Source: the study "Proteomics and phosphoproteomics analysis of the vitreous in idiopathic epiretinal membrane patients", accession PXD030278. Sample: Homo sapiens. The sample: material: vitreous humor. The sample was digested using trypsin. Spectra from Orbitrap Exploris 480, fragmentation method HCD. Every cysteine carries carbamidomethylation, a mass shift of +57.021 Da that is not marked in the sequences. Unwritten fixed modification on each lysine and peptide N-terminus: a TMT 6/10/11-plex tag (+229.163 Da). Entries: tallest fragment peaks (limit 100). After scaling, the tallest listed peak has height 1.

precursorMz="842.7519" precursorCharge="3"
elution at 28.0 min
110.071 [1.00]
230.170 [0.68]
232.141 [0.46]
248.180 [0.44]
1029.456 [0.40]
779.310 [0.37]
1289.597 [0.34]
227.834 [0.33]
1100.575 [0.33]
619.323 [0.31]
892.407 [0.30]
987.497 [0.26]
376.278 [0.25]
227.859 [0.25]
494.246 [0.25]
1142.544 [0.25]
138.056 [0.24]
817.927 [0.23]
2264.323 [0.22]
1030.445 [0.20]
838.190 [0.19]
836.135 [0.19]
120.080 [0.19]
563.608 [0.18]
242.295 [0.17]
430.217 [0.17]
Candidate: CLNNQQLHFLHIGSCQDGR [fairly confident]
Molecular formula: C103[13C]4H169N34[15N]O32S2; Precursor error: +4.7 ppm; Backbone bonds with an ion: 8 of 18; Protein's organism: Homo sapiens; Precursor neutral mass: 2525.234 Da; Order not shown by the fragments: C1-Q6, G13-D17, G18-R19
Assigned peaks:
- 110.071: Imm-H
- 120.080: Imm-F
- 230.170: intact tag
- 232.141: y2
- 619.323: b8++
- 779.310: y7
- 817.927: b11++
- 892.407: y8
- 987.497: b6
- 1029.456: y9
- 1100.575: b7
- 1142.544: y10
- 1289.597: y11